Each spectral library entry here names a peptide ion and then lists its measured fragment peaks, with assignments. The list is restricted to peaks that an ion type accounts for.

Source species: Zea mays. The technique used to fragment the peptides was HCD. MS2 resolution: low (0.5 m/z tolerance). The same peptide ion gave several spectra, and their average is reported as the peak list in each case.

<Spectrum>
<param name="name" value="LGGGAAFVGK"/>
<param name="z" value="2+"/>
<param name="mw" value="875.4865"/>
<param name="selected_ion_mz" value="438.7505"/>
<MZ>763.52 303.24 204.15 706.47 171.10 450.34 143.13 764.49 521.41 433.28 186.13 257.17 147.17 649.45 592.43 707.47 451.28 522.39 228.18 328.24 356.25 200.13</MZ>
<intensity>100 52 48 38 37 34 29 25 23 21 17 14 14 12 9 9 7 6 5 5 5 4</intensity>
<assignment>"y9" "y3" "y2" "y8" "b2" "y4" "a2" "y9 isotope" "y5" "y4-NH3" "y2-H2O" "a4" "y1" "y7" "y6" "y8 isotope" "y4 isotope" "y5 isotope" "b3" "a5" "b5" "a3"</assignment>
</Spectrum>
Confidence in the match: very strong

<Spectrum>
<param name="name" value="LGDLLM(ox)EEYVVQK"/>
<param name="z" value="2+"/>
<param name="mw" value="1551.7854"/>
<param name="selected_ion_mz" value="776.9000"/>
<MZ>286.21 1041.54 374.28 258.18 894.55 135.95 371.27 147.14 399.27 1154.60 275.20 473.32 636.53 1042.66 257.21 765.53 512.41 895.53 521.35 171.22 484.42 1155.56</MZ>
<intensity>100 53 43 40 36 35 35 33 31 26 24 24 22 20 19 19 19 16 15 15 12 12</intensity>
<assignment>"b3" "y8" "y3" "a3" "y7" "Y immonium" "a4" "y1" "b4" "y9" "y2" "y4" "y5" "y8 isotope" "y2-H2O" "y6" "b5" "y7 isotope" "y8++" "b2" "a5" "y9 isotope"</assignment>
</Spectrum>
Confidence in the match: very strong

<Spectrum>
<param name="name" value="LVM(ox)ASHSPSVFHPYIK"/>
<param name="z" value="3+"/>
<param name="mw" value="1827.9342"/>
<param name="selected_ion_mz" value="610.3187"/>
<MZ>520.42 1087.68 886.62 735.73 804.56 647.58 639.49 656.49 423.36 990.63 328.31</MZ>
<intensity>100 54 34 27 26 18 18 15 15 10 9</intensity>
<assignment>"y4" "y9" "y7-NH3" "y13++" "y6" "y11-H2O++" "y5-H2O" "y11++" "y3" "y8" "b6++"</assignment>
</Spectrum>
Confidence in the match: very strong

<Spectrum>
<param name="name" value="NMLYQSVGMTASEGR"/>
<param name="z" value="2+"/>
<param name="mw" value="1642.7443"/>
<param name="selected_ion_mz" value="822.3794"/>
<MZ>808.47 359.27 994.54 246.12 1285.69 1286.71 809.46 995.55 135.99 448.26 1122.61 907.53 218.18 1123.56 175.15 1105.56 232.23 1398.86 360.15 1106.60 519.35 620.36 751.41 449.26 215.22 341.30</MZ>
<intensity>100 86 77 72 65 62 55 55 49 48 47 42 41 34 28 27 25 25 23 23 23 22 21 20 19 17</intensity>
<assignment>"y8" "b3" "y10" "b2" "y12" "y12 isotope" "y8 isotope" "y10 isotope" "Y immonium" "y4" "y11" "y9" "a2" "y11 isotope" "y1" "y11-NH3" "y2" "y13" "b3 isotope" "y11-NH3 isotope" "y5" "y6" "y7" "y4 isotope" "y2-NH3" "b3-H2O"</assignment>
</Spectrum>
Confidence in the match: very strong

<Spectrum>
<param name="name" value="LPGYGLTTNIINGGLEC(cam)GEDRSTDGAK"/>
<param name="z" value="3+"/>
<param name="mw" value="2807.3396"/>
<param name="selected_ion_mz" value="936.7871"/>
<MZ>899.54 1104.88 1189.89 1300.00 275.26 1030.61 1054.29 833.70 460.35 889.91 1003.85 917.55 403.29 488.40 147.24 1195.62 946.71 1665.78 776.63 734.49 183.22 1324.65 573.44 1551.77 1031.59 136.06 1666.83 1271.39 268.24 367.71 1035.64 431.41 601.45 211.29 1325.64 598.48</MZ>
<intensity>100 46 42 38 36 30 29 24 20 20 20 18 17 16 14 14 14 13 12 12 12 12 11 11 11 11 10 10 10 9 9 9 8 8 8 8</intensity>
<assignment>"y26+++ or b9-H2O" "y21++" "y23++" "y25++" "y3" "b10" "y20++" "y16++" "a5" "y17++" "y19++" "b9" "a4" "b5" "y1" "y11" "y18++" "y16" "y15++" "y7" "a2" "y12" "a6" "y15" "b10 isotope" "Y immonium" "y16 isotope" "y24++" "b3" "y7++" "y10" "b4" "b6" "b2" "y12 isotope" "y11++"</assignment>
</Spectrum>
Confidence in the match: very strong

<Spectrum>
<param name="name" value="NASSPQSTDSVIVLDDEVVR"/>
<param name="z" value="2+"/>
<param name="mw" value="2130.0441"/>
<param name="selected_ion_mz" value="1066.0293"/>
<MZ>944.61 845.54 886.74 1243.73 1546.91 1547.92 945.58 617.46 186.07 502.38 732.47 1459.88 1358.85 1772.01 1772.99 846.50 158.19 1244.76 1460.91 255.21 342.11 1359.87 175.18 1156.67 733.43 715.43 1157.69 373.34 503.38 927.66</MZ>
<intensity>100 94 87 73 66 61 59 55 54 54 52 49 47 46 41 37 36 35 34 30 29 29 28 28 21 21 17 16 14 14</intensity>
<assignment>"y8" "y7" "y16++" "y11" "y14" "y14 isotope" "y8 isotope" "y5" "b2" "y4" "y6" "y13" "y12" "y16" "y16 isotope" "y7 isotope" "a2 or y1-NH3" "y11 isotope" "y13 isotope" "b3-H2O" "b4-H2O" "y12 isotope" "y1" "y10" "y6 isotope" "y6-NH3" "y10 isotope" "y3" "y4 isotope" "y8-NH3"</assignment>
</Spectrum>
Confidence in the match: very strong